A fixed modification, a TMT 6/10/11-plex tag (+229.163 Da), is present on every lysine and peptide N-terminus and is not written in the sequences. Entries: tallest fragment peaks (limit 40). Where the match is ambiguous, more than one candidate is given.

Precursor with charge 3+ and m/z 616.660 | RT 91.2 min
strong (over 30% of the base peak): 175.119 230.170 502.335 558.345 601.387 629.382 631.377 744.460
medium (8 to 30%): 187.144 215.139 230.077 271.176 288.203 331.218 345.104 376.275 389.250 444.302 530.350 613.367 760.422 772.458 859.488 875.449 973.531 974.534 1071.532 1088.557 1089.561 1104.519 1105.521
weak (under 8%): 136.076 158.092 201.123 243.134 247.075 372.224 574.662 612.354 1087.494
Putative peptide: TLNAMDNDLEITLR
ID confidence: high, 90%
Modified residues: only the fixed ones; Chemical formula: C75[13C]4H135N20[15N]O27S; Theoretical neutral mass: 1846.9662 Da; Backbone bonds with an ion: 13 of 13; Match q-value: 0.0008; Protein: Protein movement modulator (Motor, Q9W5A5); Neutral mass: 1846.958 Da; Order not fixed by the main ion series: none
Fragment ions: y1 = 175.119 | y2 = 288.203 | y3 = 389.250 | y4 = 502.335 | y5 = 631.377 | y6 = 744.460 | y7 = 859.488 | y8 = 973.531 | y9 = 1088.557 | b1 = 331.218 | b2 = 444.302 | b3 = 558.345 | b4 = 629.382 | b5 = 760.422 | b6 = 875.449 | b8 = 1104.519 | y1-17 = 158.092 | y2-17 = 271.176 | y3-17 = 372.224 | y5-18 = 613.367 | y9-17 = 1071.532 | b4-17 = 612.354 | b8-17 = 1087.494 | a3 = 530.350 | a4 = 601.387 | int. IT-28 = 187.144 | int. IT = 215.139 | int. DN = 230.077 | int. LE = 243.134 | int. MD = 247.075 | int. DND = 345.104 | tag ion = 230.170 | y8 13C = 974.534 | y9 13C = 1089.561 | b8 13C = 1105.521

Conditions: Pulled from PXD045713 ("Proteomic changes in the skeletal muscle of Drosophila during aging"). Origin (species): Drosophila melanogaster. The sample: run type: fraction series; strain: w1118; material: thorax (skeletal muscle), male; mixed conditions: age 1 week and 8 weeks; fraction: 13. Enzyme: trypsin. The instrument in this experiment was Orbitrap Fusion; ions were fragmented by HCD.